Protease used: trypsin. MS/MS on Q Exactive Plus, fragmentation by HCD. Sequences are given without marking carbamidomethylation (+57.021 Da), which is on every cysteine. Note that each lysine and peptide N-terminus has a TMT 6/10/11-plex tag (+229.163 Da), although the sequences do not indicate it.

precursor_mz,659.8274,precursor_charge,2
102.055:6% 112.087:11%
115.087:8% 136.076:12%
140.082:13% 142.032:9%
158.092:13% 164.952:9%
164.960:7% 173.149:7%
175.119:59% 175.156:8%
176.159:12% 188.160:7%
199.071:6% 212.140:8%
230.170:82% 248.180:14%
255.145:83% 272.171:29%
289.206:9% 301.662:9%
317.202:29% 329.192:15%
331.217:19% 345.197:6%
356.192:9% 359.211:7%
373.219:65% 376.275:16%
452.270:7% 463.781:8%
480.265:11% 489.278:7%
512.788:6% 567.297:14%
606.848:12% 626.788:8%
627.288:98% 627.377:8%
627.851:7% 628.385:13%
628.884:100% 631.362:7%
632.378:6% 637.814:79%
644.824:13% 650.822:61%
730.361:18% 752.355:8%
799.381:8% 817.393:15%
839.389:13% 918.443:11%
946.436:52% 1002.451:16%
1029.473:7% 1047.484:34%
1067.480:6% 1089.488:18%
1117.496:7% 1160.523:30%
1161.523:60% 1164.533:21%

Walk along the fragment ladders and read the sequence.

Precursor m/z 659.8274 at 2+ works out to 1317.640 Da neutral mass.

The y series is read from the C-terminus and starts from water plus a proton (19.018):
y1 175.119: +156.101 = R
y2 272.171: +97.052 = P
y3 373.219: +101.048 = T
y ion 752.355: +379.136 = an unread stretch
y ion 839.389: +87.034 = S
y ion 1002.451: +163.062 = Y
Difference between MH+ and the last y ion: 316.20 = S with the terminal +229.16

The b ions, taken from the N-terminus, build up from a proton (1.007):
b1 317.202: +316.195 = S with the terminal +229.16
b2 480.265: +163.063 = Y
b3 567.297: +87.032 = S
b4 730.361: +163.064 = Y
b5 817.393: +87.032 = S
b6 946.436: +129.043 = E
b7 1047.484: +101.048 = T
Gap between the last b ion and the whole peptide (MH+, less water): 253.15 = possibly P + R (order not shown)

The match is the peptide SYSYSETPR. Its calculated mass is 1317.640 Da.

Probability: 0.99
Interpreted peaks:
y(1)	175.119
y(2)	272.171
y(3)	373.219
y(6)	752.355
y(7)	839.389
y(8)	1002.451
b(1)	317.202
b(2)	480.265
b(3)	567.297
b(4)	730.361
b(5)	817.393
b(6)	946.436
b(7)	1047.484
y(1)-17	158.092
y(2)-17	255.145
y(3)-17	356.192
b(5)-18	799.381
b(7)-18	1029.473
a(1)	289.206
a(2)	452.270
a(6)	918.443
precursor-18^2	650.822
immonium E	102.055
immonium R-17	112.087
immonium Y	136.076
tag ion	230.170